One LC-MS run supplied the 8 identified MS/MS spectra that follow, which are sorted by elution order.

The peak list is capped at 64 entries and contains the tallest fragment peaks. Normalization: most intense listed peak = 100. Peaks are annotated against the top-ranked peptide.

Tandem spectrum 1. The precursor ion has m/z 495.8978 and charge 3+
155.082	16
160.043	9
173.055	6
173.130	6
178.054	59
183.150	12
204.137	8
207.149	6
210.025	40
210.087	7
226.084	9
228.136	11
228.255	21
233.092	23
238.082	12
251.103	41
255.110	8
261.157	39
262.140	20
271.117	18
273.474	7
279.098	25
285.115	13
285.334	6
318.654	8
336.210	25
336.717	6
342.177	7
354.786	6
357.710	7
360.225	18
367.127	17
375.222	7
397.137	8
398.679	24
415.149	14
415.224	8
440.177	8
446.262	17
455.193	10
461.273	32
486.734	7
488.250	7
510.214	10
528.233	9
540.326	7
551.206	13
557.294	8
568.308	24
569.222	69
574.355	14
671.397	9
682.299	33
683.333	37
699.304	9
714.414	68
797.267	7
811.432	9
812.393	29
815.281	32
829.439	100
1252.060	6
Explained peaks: y2 +GK (204.14); y3 +G (261.16); y4 +V (360.23); y5 +T (461.27); y6 +L (574.36); y7 +P (671.40); y7(2+) (336.21); b9 (815.28); b9-H2O (797.27)
Candidates, best first:
- GSC(+57.02)HGDSGGPLTVGGK (confidence 90%)
Cleavages seen: 6 of 15
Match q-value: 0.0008
Protein: chymotrypsin (DBV15_01636, A0A4S2L132)
Location: 207-222

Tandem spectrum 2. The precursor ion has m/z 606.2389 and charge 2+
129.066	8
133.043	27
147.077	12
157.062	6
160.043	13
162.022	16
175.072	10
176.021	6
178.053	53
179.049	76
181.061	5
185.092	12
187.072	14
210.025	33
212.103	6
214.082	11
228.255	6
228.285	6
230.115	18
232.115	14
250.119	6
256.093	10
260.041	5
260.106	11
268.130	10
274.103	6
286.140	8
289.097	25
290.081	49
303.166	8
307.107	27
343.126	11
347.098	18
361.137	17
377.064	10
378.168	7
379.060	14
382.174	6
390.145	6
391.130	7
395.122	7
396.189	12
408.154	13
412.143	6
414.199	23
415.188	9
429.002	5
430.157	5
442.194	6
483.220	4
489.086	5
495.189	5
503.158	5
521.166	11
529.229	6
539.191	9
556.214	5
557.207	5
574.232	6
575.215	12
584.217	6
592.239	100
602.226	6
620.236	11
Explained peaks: y1 +C(+57.02) (179.05); y2 +Q (307.11); y3 +T (408.15); y4 +S (495.19); y5 +P (592.24); b2 +SS (175.07); b4 +GE (361.14); b5 +C(+57.02) (521.17); b6 +V (620.24); y2-H2O (289.10); y2-NH3 (290.08); y3-H2O (390.15); y3-NH3 (391.13); y5-H2O (574.23); y5-NH3 (575.22); b2-H2O (157.06); b3-H2O (214.08); b4-H2O (343.13); b5-H2O (503.16); b6-H2O (602.23); a2 (147.08); PS internal (185.09); GE internal (187.07); TQ-H2O internal (212.10); TQ internal (230.12); SGE-H2O internal (256.09); C(+57.02)V internal (260.11); PST-H2O internal (268.13); SGE internal (274.10); PST internal (286.14); PSTQ internal (414.20); imm. C(cam) (133.04)
Candidates, best first:
- SSGEC(+57.02)VPSTQC(+57.02) (confidence 99%)
Cleavages seen: 8 of 10
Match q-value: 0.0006
Protein: Chymotrypsin inhibitor-like (LOC112456749, A0A6J1PZB4)
Location: 70-80

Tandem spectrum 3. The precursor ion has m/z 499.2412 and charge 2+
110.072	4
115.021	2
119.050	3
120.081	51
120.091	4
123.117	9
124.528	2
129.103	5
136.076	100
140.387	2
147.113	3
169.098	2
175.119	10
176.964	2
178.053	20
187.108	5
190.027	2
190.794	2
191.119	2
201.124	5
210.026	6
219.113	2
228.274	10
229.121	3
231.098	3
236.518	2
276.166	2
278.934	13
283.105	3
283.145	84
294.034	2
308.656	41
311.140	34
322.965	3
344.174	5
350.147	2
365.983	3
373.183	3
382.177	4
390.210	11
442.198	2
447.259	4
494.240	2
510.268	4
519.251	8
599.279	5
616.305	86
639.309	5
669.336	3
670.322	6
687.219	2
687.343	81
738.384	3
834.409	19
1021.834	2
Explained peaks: y1 +R (175.12); y2 +T (276.17); y3 +N (390.21); y4 +E (519.25); y5 +P (616.31); y5(2+) (308.66); y6 +A (687.34); y6(2+) (344.17); y7 +F (834.41); b2 +YF (311.14); b3 +A (382.18); y3-NH3 (373.18); y5-NH3 (599.28); y6-H2O (669.34); y6-NH3 (670.32); a2 (283.15); AP internal (169.10); FA-CO internal (191.12); FA internal (219.11); imm. F (120.08); imm. Y (136.08)
Candidates, best first:
- YFAPENTR (confidence 99%)
Cleavages seen: 7 of 7
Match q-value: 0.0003
Protein: Serpin B3 (DBV15_00165, A0A4V3SA21)
Location: 221-228

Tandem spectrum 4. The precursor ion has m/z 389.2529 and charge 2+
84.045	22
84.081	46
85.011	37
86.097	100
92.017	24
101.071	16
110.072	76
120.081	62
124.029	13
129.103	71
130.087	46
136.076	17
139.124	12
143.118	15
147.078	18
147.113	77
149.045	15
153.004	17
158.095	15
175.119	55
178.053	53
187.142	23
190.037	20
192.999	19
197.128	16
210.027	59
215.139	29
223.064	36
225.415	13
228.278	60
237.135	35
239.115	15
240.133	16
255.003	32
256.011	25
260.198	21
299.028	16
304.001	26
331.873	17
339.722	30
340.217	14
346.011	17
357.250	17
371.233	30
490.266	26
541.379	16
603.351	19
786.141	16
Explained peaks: y1 +K (147.11); y2 +L (260.20); y3 +P (357.25); y5 +LA (541.38); y6(2+) +H (339.72); b2 +VH (237.14); y1-H2O (129.10); y1-NH3 (130.09); imm. K-NH3 (84.08); imm. L/I (86.10); imm. H (110.07)
Candidates, best first:
- VHLAPLK (confidence 95%)
Cleavages seen: 5 of 6
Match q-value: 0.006

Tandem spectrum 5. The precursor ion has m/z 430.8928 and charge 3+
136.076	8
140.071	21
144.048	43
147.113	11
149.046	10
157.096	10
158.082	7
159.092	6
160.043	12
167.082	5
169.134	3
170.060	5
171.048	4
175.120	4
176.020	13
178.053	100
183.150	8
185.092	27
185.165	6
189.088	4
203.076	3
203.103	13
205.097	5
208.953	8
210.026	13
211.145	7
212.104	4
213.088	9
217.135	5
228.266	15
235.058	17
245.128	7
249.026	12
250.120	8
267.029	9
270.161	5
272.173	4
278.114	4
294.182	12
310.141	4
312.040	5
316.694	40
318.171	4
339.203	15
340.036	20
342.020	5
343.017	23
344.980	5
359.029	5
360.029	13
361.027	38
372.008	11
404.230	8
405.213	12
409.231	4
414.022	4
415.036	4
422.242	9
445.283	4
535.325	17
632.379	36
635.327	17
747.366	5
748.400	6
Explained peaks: y1 +R (175.12); y2 +P (272.17); y3 +H (409.23); y5 +PE (635.33); y5(2+) (318.17); b2 +SP (185.09); b2-H2O (167.08); a2 (157.10)
Candidates, best first:
- SPNPFLPEHPR (confidence 90%)
Cleavages seen: 5 of 10
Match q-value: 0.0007
Protein: Esterase e4 (DBV15_12451, A0A4S2L9F3)
Location: 35-45

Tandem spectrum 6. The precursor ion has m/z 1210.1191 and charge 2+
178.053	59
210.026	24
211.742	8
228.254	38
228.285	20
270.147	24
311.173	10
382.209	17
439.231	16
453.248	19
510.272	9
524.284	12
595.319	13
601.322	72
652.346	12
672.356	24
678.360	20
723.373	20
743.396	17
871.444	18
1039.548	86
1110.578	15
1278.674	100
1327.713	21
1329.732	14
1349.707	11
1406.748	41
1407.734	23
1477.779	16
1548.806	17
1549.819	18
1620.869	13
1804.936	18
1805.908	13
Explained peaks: y5 (601.32); y6 +A (672.36); y7 +A (743.40); y11 (1039.55); y12 +A (1110.58); y14 +PA (1278.67); y15 +A (1349.71); y16 +G (1406.75); y17 +A (1477.78); y22 (1804.94); b10 (871.44); b19 (1548.81); b3-H2O (270.15); PVGG internal (311.17); PVGGA internal (382.21); PAGAAA internal (439.23); PVGGAA internal (453.25); b19 M+1 (1549.82)
Candidates, best first:
- LSSMPVGGAAAAGAPAAPAGAAAPVEEK (confidence 90%)
Cleavages seen: 12 of 27
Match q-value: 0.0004
Protein: Large ribosomal subunit protein P2 (LOC112455742, A0A6J1PWP8)
Location: 62-89

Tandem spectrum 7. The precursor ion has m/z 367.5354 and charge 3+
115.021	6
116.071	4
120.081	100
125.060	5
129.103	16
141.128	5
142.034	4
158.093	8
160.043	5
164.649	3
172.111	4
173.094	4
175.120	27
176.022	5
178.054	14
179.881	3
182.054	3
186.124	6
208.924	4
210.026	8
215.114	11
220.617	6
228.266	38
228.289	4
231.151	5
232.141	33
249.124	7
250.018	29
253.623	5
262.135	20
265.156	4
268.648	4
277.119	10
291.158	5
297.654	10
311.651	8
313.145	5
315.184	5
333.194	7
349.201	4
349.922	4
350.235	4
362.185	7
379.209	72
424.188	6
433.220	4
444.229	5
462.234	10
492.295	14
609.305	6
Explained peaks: y1 +R (175.12); y2 +G (232.14); y3 +F (379.21); y4 +L (492.30); b2 +GK (186.12); b3 +F (333.19); b4 +E (462.23); b5 +F (609.31); y1-NH3 (158.09); y2-NH3 (215.11); y3-NH3 (362.19); b3-H2O (315.18); b4-H2O (444.23); FE-CO internal (249.12); FE internal (277.12); FEF internal (424.19); imm. F (120.08)
Candidates, best first:
- GKFEFLFGR (confidence 99%)
Cleavages seen: 7 of 8
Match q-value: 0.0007

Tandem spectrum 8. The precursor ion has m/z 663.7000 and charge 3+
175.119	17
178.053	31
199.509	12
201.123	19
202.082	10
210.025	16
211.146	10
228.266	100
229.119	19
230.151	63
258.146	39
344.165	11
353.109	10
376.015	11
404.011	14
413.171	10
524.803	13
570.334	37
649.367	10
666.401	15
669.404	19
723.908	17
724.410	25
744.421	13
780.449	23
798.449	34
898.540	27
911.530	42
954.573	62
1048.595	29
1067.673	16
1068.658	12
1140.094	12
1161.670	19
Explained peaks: y1 +R (175.12); y5 (570.33); y6 +V (669.40); y7 +E (798.45); y8 +I (911.53); y9 +H (1048.60); y9(2+) (524.80); y10 +L (1161.67); y12(2+) +GI (666.40); y13(2+) +D (723.91); y14(2+) +L (780.45); b2 +LD (229.12); b4-NH3 (413.17); a2 (201.12); y13(2+) M+1 (724.41)
Candidates, best first:
- LDSNLDGILHIEVPLNAR (confidence 99%)
Cleavages seen: 11 of 17
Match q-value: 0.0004

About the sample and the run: The sample was obtained from Temnothorax nylanderi. The sample was digested using trypsin. Fragmentation by HCD; spectra measured on Q Exactive HF.